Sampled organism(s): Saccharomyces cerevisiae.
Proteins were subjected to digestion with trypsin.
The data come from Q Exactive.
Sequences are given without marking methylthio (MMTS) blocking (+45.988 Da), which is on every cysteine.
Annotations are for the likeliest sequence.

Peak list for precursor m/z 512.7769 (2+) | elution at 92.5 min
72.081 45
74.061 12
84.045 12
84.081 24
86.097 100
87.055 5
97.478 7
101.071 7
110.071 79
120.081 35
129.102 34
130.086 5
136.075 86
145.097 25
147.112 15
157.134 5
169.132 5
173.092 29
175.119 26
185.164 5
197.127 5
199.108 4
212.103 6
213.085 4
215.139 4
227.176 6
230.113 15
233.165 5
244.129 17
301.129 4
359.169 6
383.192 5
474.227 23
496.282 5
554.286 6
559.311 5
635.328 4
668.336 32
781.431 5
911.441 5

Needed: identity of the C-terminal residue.
Residue: lysine (K).

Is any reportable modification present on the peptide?
No modification to report.

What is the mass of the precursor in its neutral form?
First m/z − 1.00728, then × 2: 1023.539 Da.

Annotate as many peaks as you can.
{"a1": 74.061, "immonium K-17": 84.081, "immonium L/I": 86.097, "immonium N": 87.055, "immonium F": 120.081, "y1-18": 129.102, "y1-17": 130.086, "immonium Y": 136.075, "a2": 145.097, "y1": 147.112, "b2": 173.092, "internal-PN": 212.103, "b3": 244.129, "internal-PNF": 359.169, "y5": 668.336}

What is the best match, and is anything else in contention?
TAALPNFYK
Confidence: fairly high, 95%
Runners-up: none in contention